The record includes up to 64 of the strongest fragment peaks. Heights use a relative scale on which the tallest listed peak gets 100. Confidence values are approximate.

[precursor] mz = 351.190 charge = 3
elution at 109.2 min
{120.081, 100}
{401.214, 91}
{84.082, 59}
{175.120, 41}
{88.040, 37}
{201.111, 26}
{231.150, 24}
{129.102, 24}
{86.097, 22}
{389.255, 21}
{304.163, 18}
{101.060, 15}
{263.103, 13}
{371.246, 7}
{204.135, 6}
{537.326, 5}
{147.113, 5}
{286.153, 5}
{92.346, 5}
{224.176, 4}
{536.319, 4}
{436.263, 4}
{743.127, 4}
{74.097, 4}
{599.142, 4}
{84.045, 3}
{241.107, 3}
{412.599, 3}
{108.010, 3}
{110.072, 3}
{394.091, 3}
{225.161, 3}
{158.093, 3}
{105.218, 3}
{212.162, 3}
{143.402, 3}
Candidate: KLFFDPER [99%]
PTMs: none | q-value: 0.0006 | Precursor neutral mass: 1050.548 Da
Peak assignments: y1 (175.120), y2 (304.163), y3 (401.214), y3++ (201.111), b3 (389.255), b4 (536.319), y1-NH3 (158.093), y2-H2O (286.153), b2-H2O (224.176), b2-NH3 (225.161), b3-H2O (371.246), int FD (263.103), E-H2O immonium (84.045), K-NH3 immonium (84.082), L/I immonium (86.097), D immonium (88.040), F immonium (120.081)

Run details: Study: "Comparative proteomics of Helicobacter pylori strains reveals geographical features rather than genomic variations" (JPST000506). The peptides result from digestion with trypsin.